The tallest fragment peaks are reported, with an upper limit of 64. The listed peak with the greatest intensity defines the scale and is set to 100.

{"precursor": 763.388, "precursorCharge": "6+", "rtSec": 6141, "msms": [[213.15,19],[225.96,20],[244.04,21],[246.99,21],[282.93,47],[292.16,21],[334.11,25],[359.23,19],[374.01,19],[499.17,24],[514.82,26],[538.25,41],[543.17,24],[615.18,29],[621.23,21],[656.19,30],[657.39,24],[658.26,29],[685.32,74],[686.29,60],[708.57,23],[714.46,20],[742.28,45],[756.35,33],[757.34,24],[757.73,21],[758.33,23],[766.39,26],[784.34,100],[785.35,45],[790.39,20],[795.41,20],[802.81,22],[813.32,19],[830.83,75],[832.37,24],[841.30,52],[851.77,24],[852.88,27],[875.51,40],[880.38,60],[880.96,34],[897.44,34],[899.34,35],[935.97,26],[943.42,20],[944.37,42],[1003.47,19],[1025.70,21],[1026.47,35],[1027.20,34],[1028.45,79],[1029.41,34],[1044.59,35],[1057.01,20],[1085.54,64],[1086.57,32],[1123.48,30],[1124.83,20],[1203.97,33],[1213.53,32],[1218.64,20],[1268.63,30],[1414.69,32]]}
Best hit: LHTDAFVPGQPFELQFLVLENEYQVFVNSKPIC(cam)QFAH(cam)R (prob. 35%)
Neutral mass: 4574.284 Da
Fragment assignments:
- b3-H2O or b6-H2O^2, 334.11
- b5, 538.25
- y8^2, 543.17
- b6, 685.32
- b7-H2O, 766.39
- b7, 784.34
- b7 13C, 785.35
- y6, 875.51
- y8, 1085.54
- y8 13C, 1086.57
- y9, 1213.53
- y20^2, 1268.63
- y11, 1414.69

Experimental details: Digestion protease: trypsin. Fragmentation technique: HCD. Fragments were measured at unit resolution, so match them within 0.5 m/z.